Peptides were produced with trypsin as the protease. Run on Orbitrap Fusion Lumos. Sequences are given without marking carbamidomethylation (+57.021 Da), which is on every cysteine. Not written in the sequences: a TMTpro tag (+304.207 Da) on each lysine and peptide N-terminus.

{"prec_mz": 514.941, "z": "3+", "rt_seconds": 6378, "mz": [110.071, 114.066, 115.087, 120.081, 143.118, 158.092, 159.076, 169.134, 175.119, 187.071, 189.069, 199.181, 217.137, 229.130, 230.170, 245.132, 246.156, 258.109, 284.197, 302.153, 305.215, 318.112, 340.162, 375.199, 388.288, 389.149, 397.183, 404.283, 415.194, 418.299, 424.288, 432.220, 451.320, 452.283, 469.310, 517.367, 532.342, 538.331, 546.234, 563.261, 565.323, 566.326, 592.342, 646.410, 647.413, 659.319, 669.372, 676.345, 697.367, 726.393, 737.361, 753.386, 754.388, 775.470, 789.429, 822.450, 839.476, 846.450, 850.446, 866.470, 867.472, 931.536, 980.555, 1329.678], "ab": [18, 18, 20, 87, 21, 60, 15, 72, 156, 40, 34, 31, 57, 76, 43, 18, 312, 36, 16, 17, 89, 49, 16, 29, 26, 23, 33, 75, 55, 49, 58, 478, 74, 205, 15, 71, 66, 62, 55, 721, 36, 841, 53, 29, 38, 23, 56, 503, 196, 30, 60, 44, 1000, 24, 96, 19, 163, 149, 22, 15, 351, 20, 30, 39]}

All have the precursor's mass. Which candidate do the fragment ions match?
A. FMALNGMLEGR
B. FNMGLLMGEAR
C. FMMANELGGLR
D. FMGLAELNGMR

Which one? B, FNMGLLMGEAR. Series b and y, matched ions: 2 for A, 14 for B, 2 for C and 2 for D.

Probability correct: 0.99
Fragment annotation: 175.119 y1 | 246.156 y2 | 375.199 y3 | 432.220 y4 | 563.261 y5 | 676.345 y6 | 789.429 y7 | 846.450 y8 | 452.283 b1 | 566.326 b2 | 697.367 b3 | 754.388 b4 | 867.472 b5 | 980.555 b6 | 158.092 y1-NH3 | 229.130 y2-NH3 | 415.194 y4-NH3 | 546.234 y5-NH3 | 659.319 y6-NH3 | 737.361 b4-NH3 | 850.446 b5-NH3 | 424.288 a1 | 538.331 a2 | 669.372 a3 | 726.393 a4 | 839.476 a5 | 159.076 internal-GE-CO | 187.071 internal-GE | 189.069 internal-MG | 217.137 internal-LM-CO | 245.132 internal-LM | 258.109 internal-GEA | 284.197 internal-GLL | 302.153 internal-MGL | 318.112 internal-MGE | 389.149 internal-MGEA | 120.081 imm F | 305.215 cleaved tag